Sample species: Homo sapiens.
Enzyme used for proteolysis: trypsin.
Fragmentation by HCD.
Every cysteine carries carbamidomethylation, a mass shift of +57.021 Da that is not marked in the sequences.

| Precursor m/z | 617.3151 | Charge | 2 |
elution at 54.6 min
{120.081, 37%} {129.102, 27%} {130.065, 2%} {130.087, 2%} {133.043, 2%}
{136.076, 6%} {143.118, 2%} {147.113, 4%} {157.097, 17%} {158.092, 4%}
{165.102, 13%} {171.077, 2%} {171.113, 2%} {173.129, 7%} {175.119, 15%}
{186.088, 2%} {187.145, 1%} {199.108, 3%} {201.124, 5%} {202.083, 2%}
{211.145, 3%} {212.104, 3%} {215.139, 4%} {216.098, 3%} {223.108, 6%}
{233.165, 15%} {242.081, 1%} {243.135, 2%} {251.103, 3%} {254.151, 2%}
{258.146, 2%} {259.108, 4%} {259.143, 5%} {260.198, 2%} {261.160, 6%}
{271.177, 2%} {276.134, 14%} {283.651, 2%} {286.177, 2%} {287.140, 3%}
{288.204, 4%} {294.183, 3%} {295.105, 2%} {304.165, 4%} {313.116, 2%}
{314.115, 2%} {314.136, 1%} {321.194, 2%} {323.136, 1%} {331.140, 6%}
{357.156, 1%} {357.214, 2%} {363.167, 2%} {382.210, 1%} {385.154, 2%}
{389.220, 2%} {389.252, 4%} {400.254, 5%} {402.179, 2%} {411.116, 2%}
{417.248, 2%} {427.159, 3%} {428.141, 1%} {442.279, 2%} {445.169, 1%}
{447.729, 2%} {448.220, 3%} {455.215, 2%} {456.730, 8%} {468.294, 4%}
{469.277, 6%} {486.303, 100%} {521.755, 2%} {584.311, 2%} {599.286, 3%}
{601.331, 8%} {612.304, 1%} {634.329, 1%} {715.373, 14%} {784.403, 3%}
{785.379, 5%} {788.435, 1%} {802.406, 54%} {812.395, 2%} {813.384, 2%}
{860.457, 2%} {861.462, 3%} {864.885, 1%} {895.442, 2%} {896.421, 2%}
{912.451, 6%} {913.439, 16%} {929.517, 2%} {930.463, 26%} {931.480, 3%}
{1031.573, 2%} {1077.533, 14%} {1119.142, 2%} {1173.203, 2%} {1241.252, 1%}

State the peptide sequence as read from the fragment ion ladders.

Precursor at m/z 617.3151 and 2+, hence neutral mass 1232.616 Da.

The y-ion series, read from the C-terminus, with a start of 19.018 (water plus a proton):
y1 175.119: +156.101 = R
y2 288.204: +113.085 = L/I
y3 389.252: +101.048 = T
y4 486.303: +97.051 = P
y5 601.331: +115.028 = D
y6 715.373: +114.042 = N
y7 802.406: +87.033 = S
y8 930.463: +128.057 = Q
y9 1077.533: +147.070 = F
Delta mass, final y ion to intact peptide (MH+): 156.09 = possibly R, or G + V

b ladder as read from the N-terminus, with a proton (1.007) as the base:
b? 157.097: +156.090 = possibly R, or G + V
b? 304.165: +147.068 = F

Partial sequence: <gap 156.090>FQSNDPTLR. Mass does not tell L from I, so L stands for either.

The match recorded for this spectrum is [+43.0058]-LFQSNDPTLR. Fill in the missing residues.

[+43.0058]-L weighs 156.090, for the gap of 156.090.
Peptide mass: 1232.615 Da (calculated).

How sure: 0.99
Assigned peaks: y1 (175.119); y2 (288.204); y3 (389.252); y4 (486.303); y5 (601.331); y6 (715.373); y7 (802.406); y8 (930.463); y9 (1077.533); b1 (157.097); b2 (304.165); y1-NH3 (158.092); y2-NH3 (271.177); y4-H2O (468.294); y4-NH3 (469.277); y7-NH3 (785.379); y8-H2O (912.451); y8-NH3 (913.439); y8-H2O++ (456.730); a1 (129.102); int. PT-CO (171.113); int. TL-CO (187.145); int. PT (199.108); int. SN (202.083); int. TL (215.139); int. QS (216.098); int. FQ (276.134); int. DPT (314.136); int. FQS (363.167); int. QSND (445.169); imm(F) (120.081)